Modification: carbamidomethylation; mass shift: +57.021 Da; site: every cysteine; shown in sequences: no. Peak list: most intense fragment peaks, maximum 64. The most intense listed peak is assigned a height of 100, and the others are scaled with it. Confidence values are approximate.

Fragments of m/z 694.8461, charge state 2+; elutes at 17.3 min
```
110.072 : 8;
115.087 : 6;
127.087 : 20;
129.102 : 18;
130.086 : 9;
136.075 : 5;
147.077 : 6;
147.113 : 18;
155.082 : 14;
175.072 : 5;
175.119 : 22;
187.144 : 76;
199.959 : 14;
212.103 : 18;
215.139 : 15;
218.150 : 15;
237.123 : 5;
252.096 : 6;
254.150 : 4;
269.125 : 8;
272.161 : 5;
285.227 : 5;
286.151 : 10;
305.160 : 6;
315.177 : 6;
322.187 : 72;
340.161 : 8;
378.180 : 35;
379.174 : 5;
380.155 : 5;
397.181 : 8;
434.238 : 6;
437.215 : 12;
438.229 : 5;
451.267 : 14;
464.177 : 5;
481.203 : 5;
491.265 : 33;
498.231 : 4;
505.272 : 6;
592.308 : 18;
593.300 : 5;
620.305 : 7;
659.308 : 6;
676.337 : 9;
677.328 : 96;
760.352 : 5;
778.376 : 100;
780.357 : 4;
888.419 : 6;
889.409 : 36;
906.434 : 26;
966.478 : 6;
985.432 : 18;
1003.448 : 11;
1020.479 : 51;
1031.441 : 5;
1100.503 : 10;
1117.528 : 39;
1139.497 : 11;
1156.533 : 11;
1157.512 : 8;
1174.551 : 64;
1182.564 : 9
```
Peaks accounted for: 127.09 [int(GP-CO)]; 129.10 [y1-H2O]; 130.09 [y1-NH3]; 147.11 [y1]; 155.08 [int(GP)]; 187.14 [a2]; 212.10 [int(PN)]; 215.14 [b2]; 218.15 [y2]; 254.15 [b3-H2O]; 269.13 [int(GPN)]; 272.16 [b3]; 340.16 [int(PNQ)]; 378.18 [y3]; 397.18 [int(GPNQ)]; 491.27 [y4]; 498.23 [int(PNQTG)]; 593.30 [b6-H2O]; 620.31 [y5]; 677.33 [y6]; 778.38 [y7]; 888.42 [y8-H2O]; 889.41 [y8-NH3]; 906.43 [y8]; 1003.45 [y9-NH3]; 1020.48 [y9]; 1100.50 [y10-NH3]; 1117.53 [y10]; 1156.53 [y11-H2O]; 1174.55 [y11]
Likeliest peptide: TLGPNQTGELCAK
Confidence in the match: near certain, 99%
Monoisotopic mass: 1387.6766 Da
Backbone bonds with an ion: 11 of 12
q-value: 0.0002
Neutral mass: 1387.678 Da
Stretches of unproven order: T1-L2

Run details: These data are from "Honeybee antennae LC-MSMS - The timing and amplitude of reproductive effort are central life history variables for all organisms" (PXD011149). Derived from Apis mellifera. The peptides come from proteins digested with trypsin. Measurements were performed with Q Exactive as the instrument.